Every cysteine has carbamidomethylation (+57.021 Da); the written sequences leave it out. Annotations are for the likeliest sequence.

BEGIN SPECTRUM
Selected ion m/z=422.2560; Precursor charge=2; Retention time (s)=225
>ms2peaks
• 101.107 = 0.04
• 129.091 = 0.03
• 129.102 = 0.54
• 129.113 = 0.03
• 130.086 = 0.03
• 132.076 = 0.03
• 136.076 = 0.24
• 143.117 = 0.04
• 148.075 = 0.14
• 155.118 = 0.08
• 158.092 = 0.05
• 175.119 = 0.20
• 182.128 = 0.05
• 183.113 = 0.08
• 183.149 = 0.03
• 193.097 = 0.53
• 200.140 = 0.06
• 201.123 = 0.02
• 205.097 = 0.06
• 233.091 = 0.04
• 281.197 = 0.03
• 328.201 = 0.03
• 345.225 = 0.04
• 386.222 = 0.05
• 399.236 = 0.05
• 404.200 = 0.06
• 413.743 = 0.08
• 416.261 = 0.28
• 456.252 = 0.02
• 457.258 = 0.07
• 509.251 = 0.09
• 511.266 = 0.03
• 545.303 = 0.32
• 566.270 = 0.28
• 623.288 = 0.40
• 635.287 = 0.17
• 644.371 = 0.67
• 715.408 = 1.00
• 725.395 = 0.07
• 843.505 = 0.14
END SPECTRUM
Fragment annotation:
ion	m/z
y7	715.408
y6	644.371
y5	545.303
y4	416.261
y1	175.119
p	843.505
b2-NH3	183.113
p-NH3(2+)	413.743
b2	200.140
y4-NH3	399.236
y1-NH3	158.092
b2-H2O	182.128
y3	345.225
a1	101.107
y3-NH3	328.201
Imm-R	129.113
b3-H2O	281.197
Best match: KAVEAGLR
P(correct): 70%
Competing matches: KAVEQIR, 25%

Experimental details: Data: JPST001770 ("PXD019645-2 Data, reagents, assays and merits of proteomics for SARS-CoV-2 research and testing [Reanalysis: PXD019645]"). Proteins were digested with trypsin. MS used: Orbitrap Fusion Lumos.